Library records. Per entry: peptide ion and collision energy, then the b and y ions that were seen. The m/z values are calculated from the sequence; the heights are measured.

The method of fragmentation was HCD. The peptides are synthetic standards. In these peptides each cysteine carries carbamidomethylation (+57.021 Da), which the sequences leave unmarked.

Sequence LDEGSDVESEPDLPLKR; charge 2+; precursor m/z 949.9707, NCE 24
175.119 ... 230 <y1>
229.118 ... 75 <b2>
358.161 ... 55 <b3>
513.351 ... 393 <y4>
617.241 ... 242 <b6>
626.435 ... 583 <y5>
716.310 ... 202 <b7>
771.394 ... 303 <y14++>
835.915 ... 792 <y15++>
838.515 ... 1000 <y7>
845.352 ... 133 <b8>
893.429 ... 103 <y16++>
967.557 ... 177 <y8>
1054.589 ... 444 <y9>
1061.427 ... 244 <b10>
1183.632 ... 387 <y10>
1273.507 ... 120 <b12>
1282.700 ... 240 <y11>
1386.591 ... 117 <b13>

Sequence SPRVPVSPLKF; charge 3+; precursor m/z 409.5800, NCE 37
166.086 ... 106 <y1>
171.100 ... 18 <b3++>
185.092 ... 132 <b2>
220.634 ... 93 <b4++>
252.663 ... 93 <y4++>
269.161 ... 185 <b5++>
294.181 ... 386 <y2>
296.179 ... 13 <y5++>
318.695 ... 8 <b6++>
341.193 ... 347 <b3>
362.211 ... 10 <b7++>
407.265 ... 62 <y3>
440.262 ... 1000 <b4>
504.318 ... 115 <y4>
537.314 ... 19 <b5>
591.350 ... 94 <y5>
636.383 ... 153 <b6>
723.415 ... 20 <b7>

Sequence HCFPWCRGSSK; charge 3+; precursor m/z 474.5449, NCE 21
147.113 ... 108 <y1>
234.145 ... 29 <y2>
298.097 ... 280 <b2>
364.652 ... 52 <b5++>
378.198 ... 30 <y4>
445.165 ... 126 <b3>
489.235 ... 259 <y8++>
522.718 ... 30 <b7++>
534.299 ... 20 <y5>
542.218 ... 23 <b4>
551.229 ... 22 <b8++>
562.769 ... 651 <y9++>
594.745 ... 131 <b9++>
638.261 ... 443 <b10++>
642.784 ... 1000 <y10++>
694.330 ... 70 <y6>
880.409 ... 38 <y7>
977.462 ... 53 <y8>

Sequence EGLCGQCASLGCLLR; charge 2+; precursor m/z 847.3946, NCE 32
175.119 ... 197 <y1>
187.071 ... 168 <b2>
288.203 ... 99 <y2>
300.155 ... 110 <b3>
401.287 ... 113 <y3>
460.186 ... 51 <b4>
517.208 ... 13 <b5>
561.318 ... 108 <y4>
589.294 ... 11 <y10++>
618.339 ... 614 <y5>
645.266 ... 30 <b6>
697.820 ... 49 <y12++>
731.423 ... 320 <y6>
805.297 ... 11 <b7>
818.455 ... 779 <y7>
889.492 ... 560 <y8>
1049.523 ... 1000 <y9>
1177.582 ... 230 <y10>
1234.603 ... 879 <y11>
1394.634 ... 248 <y12>

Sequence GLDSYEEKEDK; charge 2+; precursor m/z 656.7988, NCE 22
147.113 ... 225 <y1>
171.113 ... 338 <b2>
262.140 ... 591 <y2>
286.140 ... 263 <b3>
373.172 ... 197 <b4>
391.182 ... 106 <y3>
470.717 ... 25 <y7++>
514.233 ... 700 <y8++>
519.277 ... 216 <y4>
536.235 ... 88 <b5>
571.746 ... 1000 <y9++>
628.288 ... 105 <y10++>
648.320 ... 917 <y5>
665.278 ... 81 <b6>
777.362 ... 386 <y6>
794.320 ... 130 <b7>
922.415 ... 57 <b8>
940.426 ... 254 <y7>
1027.458 ... 290 <y8>
1051.458 ... 372 <b9>
1142.485 ... 366 <y9>
1166.485 ... 238 <b10>

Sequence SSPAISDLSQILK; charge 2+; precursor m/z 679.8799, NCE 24
147.113 ... 18 <y1>
175.071 ... 18 <b2>
260.197 ... 19 <y2>
272.124 ... 6 <b3>
343.161 ... 74 <b4>
373.281 ... 11 <y3>
456.245 ... 63 <b5>
501.340 ... 12 <y4>
508.803 ... 2 <y9++>
543.277 ... 10 <b6>
588.372 ... 29 <y5>
592.848 ... 1000 <y11++>
636.364 ... 20 <y12++>
701.456 ... 21 <y6>
771.388 ... 7 <b8>
816.483 ... 46 <y7>
858.420 ... 4 <b9>
903.515 ... 255 <y8>
986.479 ... 4 <b10>
1016.599 ... 85 <y9>
1087.636 ... 30 <y10>
1099.563 ... 10 <b11>
1184.688 ... 36 <y11>
1212.647 ... 5 <b12>

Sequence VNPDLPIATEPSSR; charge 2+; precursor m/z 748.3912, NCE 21
175.119 ... 2 <y1>
214.119 ... 103 <b2>
262.151 ... 1 <y2>
311.171 ... 3 <b3>
349.183 ... 1 <y3>
426.198 ... 43 <b4>
446.236 ... 49 <y4>
479.254 ... 29 <y9++>
535.796 ... 21 <y10++>
539.282 ... 213 <b5>
575.278 ... 29 <y5>
636.335 ... 8 <b6>
641.836 ... 1000 <y12++>
676.326 ... 47 <y6>
698.857 ... 41 <y13++>
747.363 ... 50 <y7>
749.419 ... 18 <b7>
820.456 ... 16 <b8>
860.447 ... 12 <y8>
921.504 ... 9 <b9>
957.500 ... 457 <y9>
1050.547 ... 12 <b10>
1070.584 ... 28 <y10>
1185.611 ... 10 <y11>
1282.664 ... 92 <y12>

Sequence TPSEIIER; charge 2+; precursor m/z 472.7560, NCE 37
175.119 ... 456 <y1>
199.108 ... 109 <b2>
286.140 ... 16 <b3>
304.162 ... 68 <y2>
415.182 ... 11 <b4>
417.246 ... 199 <y3>
422.232 ... 95 <y7++>
530.330 ... 339 <y4>
641.350 ... 57 <b6>
659.372 ... 265 <y5>
746.404 ... 1000 <y6>
843.457 ... 111 <y7>

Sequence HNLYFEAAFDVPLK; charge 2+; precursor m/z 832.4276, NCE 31
147.113 ... 220 <y1>
252.109 ... 718 <b2>
260.197 ... 122 <y2>
357.250 ... 1000 <y3>
365.193 ... 281 <b3>
438.206 ... 50 <b7++>
456.318 ... 307 <y4>
473.725 ... 26 <b8++>
528.257 ... 146 <b4>
547.259 ... 5 <b9++>
571.345 ... 55 <y5>
604.772 ... 6 <b10++>
675.325 ... 77 <b5>
718.413 ... 52 <y6>
789.451 ... 53 <y7>
804.367 ... 99 <b6>
860.488 ... 65 <y8>
875.405 ... 99 <b7>
946.442 ... 115 <b8>
989.530 ... 57 <y9>
1093.510 ... 30 <b9>
1136.599 ... 111 <y10>
1208.537 ... 177 <b10>
1299.662 ... 92 <y11>
1307.605 ... 84 <b11>
1412.746 ... 68 <y12>
1526.789 ... 51 <y13>